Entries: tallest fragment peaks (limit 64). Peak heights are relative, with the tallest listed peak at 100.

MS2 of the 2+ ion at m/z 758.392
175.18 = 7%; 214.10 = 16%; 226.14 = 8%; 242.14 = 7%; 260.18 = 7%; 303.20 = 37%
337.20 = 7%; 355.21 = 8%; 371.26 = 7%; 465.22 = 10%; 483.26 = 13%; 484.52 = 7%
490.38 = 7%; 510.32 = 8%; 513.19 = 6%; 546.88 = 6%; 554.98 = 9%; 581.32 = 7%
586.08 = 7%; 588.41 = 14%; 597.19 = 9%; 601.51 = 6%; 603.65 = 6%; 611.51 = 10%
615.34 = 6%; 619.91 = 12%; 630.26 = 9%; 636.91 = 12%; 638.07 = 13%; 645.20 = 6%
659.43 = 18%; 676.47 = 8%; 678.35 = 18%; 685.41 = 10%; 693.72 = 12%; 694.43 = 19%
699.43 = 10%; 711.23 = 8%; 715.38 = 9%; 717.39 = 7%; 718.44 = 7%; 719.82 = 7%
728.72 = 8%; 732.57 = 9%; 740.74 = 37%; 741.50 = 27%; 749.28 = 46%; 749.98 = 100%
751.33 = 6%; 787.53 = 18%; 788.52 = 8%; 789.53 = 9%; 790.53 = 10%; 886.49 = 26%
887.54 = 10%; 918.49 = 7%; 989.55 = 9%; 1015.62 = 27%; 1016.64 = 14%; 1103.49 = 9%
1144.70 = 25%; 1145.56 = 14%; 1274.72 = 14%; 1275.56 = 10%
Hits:
1. ENKEEVQAGLDKR (confidence 99%)
Modifications: none; Elemental formula: C62H106N20O24; Share of listed intensity explained: 36%; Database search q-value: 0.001; Residues whose order the peaks leave open: E1-N2, G9-D11
Matched peaks:
ion	m/z
y1	175.18
b2-H2O	226.14
y2	303.20
b3-NH3	355.21
b4-H2O	483.26
y5	588.41
b5	630.26
y11^2	636.91
y6	659.43
parent-H2O^2	749.28
y7	787.53
y7 13C	788.52
y8	886.49
y8 13C	887.54
y9	1015.62
y9 13C	1016.64
y10	1144.70
y10 13C	1145.56

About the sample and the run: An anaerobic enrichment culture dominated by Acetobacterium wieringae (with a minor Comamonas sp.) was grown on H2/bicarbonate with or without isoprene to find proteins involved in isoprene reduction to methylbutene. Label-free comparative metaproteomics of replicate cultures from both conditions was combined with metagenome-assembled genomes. The sample: organism: enrichment culture (Acetobacterium wieringae and Comamonas sp.); material: cells; medium: H2/bicarbonate minimal medium; treatment: isoprene; time: 10 days. Protease used: trypsin. Instrument: Orbitrap Fusion Lumos (fragmentation by HCD). Low-resolution MS/MS; allow 0.5 m/z on fragment masses.